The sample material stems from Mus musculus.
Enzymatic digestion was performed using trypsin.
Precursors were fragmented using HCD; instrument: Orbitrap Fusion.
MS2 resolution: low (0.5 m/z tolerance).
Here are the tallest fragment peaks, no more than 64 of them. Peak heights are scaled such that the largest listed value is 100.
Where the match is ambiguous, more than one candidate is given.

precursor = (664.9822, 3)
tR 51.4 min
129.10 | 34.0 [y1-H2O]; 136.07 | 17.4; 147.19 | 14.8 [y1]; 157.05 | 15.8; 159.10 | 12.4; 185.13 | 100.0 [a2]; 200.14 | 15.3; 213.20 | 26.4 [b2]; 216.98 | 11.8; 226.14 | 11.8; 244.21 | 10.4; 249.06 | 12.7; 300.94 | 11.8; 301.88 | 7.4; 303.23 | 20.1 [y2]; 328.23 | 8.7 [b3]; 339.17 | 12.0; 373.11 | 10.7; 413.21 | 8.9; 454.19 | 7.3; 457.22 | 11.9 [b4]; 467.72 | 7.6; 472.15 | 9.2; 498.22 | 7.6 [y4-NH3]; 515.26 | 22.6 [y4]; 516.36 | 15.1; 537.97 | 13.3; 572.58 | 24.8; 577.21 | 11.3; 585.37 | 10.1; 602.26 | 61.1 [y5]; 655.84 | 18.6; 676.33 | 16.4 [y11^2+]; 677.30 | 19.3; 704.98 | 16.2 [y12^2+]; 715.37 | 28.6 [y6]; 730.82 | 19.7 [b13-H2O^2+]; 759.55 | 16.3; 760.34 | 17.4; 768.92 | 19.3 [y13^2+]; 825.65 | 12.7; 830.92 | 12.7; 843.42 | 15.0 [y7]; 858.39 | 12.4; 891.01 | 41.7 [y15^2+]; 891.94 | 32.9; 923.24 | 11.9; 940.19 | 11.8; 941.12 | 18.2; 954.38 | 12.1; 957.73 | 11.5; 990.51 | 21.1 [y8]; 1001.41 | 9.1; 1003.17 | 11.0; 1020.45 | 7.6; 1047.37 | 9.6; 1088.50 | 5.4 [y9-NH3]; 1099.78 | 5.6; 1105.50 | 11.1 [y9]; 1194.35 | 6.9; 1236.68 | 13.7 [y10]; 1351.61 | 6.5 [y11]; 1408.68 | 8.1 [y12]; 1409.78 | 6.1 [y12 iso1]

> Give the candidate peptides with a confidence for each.
IVDEQGDMDFQISPDRK, very high, 99%